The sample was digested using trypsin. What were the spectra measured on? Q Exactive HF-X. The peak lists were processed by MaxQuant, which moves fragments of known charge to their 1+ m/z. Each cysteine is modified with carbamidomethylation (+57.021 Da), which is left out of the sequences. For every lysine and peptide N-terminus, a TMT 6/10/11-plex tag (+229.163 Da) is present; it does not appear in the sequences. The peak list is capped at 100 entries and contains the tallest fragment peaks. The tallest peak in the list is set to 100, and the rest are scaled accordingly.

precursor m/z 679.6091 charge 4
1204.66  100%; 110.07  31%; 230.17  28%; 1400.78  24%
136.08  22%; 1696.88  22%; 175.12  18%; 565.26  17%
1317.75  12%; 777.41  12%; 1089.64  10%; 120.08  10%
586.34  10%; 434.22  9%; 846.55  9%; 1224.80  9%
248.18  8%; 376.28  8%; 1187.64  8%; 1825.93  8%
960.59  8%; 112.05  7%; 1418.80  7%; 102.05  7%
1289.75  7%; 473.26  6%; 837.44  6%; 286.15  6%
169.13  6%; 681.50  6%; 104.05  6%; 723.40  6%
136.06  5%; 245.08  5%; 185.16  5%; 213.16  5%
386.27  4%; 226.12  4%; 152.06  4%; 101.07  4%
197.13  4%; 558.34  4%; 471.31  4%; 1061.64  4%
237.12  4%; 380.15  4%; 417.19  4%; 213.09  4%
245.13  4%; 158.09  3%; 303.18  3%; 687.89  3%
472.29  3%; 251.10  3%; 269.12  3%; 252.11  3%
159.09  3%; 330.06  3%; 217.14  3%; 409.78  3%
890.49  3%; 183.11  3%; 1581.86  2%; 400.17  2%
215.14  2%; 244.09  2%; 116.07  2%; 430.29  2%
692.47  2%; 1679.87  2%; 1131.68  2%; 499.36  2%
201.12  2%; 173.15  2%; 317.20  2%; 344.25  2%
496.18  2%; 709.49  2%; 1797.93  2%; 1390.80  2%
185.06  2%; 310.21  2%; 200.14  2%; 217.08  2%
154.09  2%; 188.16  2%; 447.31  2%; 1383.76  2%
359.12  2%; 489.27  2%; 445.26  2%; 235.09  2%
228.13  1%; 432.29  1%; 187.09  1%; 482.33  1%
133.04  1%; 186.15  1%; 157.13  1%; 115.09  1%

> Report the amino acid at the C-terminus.
Arginine, i.e. R.

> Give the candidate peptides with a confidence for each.
RIPIHNEDITYDELVLMMQR, 99%

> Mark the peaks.
175.12: y_1
303.18: y_2
434.22: y_3
565.26: y_4
777.41: y_6
890.49: y_7
386.27: b_1
499.36: b_2
709.49: b_4
846.55: b_5
960.59: b_6
1089.64: b_7
1204.66: b_8
1317.75: b_9
1418.80: b_10
1581.86: b_11
1696.88: b_12
1825.93: b_13
158.09: y_1-NH3
286.15: y_2-NH3
417.19: y_3-NH3
482.33: b_2-NH3
692.47: b_4-NH3
472.29: b_6-NH3(2+)
1187.64: b_8-NH3
1400.78: b_10-H2O
1679.87: b_12-NH3
681.50: a_4
1061.64: a_7
1289.75: a_9
1390.80: a_10
1797.93: a_13
185.16: LV-CO internal
197.13: IT-H2O internal
213.16: LV internal
215.14: IT internal
217.08: ED-CO internal
217.14: LM-CO internal
244.09: NE internal
245.08: ED internal
245.13: LM internal
252.11: HN internal
359.12: NED internal
380.15: TYD internal
496.18: HNED internal
101.07: imm. Q
102.05: imm. E
104.05: imm. M
110.07: imm. H
136.08: imm. Y
230.17: whole tag